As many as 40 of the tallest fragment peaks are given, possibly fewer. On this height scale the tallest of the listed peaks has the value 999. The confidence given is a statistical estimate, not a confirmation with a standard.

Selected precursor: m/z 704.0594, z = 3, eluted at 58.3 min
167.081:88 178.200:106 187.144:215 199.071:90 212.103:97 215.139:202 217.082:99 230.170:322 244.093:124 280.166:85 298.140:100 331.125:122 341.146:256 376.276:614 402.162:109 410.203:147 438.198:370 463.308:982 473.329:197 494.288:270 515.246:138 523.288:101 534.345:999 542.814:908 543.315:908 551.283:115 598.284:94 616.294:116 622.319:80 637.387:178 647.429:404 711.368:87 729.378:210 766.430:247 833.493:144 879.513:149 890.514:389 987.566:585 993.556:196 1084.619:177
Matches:
1. TLASENIPSLPPGGELASK[+229.1629] - confident, 99%
PTMs: a TMT 6/10/11-plex tag on K19
Chemical formula: C90[13C]4H157N22[15N]O31
Calculated monoisotopic mass: 2109.1520 Da
Error: +2.1 ppm
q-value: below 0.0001
Source protein: Protein phosphatase 1A (Ppm1a, P49443)
Residues: 336-354
Order taken from the database: T1-L2, A3-N6, P8-L10, G14-E15
Peak assignments: 376.276 = y1; 463.308 = y2; 534.345 = y3; 647.429 = y4; 833.493 = y6; 890.514 = y7; 987.566 = y8; 494.288 = y8 2+; 1084.619 = y9; 542.814 = y9 2+; 215.139 = b2; 616.294 = b6; 729.378 = b7; 598.284 = b6-H2O; 711.368 = b7-H2O; 187.144 = a2; 199.071 = internal-SE-H2O; 212.103 = internal-PGG; 217.082 = internal-SE; 244.093 = internal-EN; 331.125 = internal-SEN; 341.146 = internal-PGGE; 402.162 = internal-ASEN; 438.198 = internal-PPGGE; 551.283 = internal-PPGGEL; 230.170 = tag ion; 543.315 = y9 2+ isotope

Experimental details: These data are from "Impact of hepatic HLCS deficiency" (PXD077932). This sample is of Mus musculus origin. Experimental condition: run type: fraction series; material: liver; genotype: Hlcs floxed; time: 24 h fasted; tmt mix: eGFP-injected control and iCre-injected Hlcs liver knockout; fraction: 17. The peptides come from proteins digested with trypsin. Instrument = Orbitrap Fusion Lumos; fragmentation = HCD.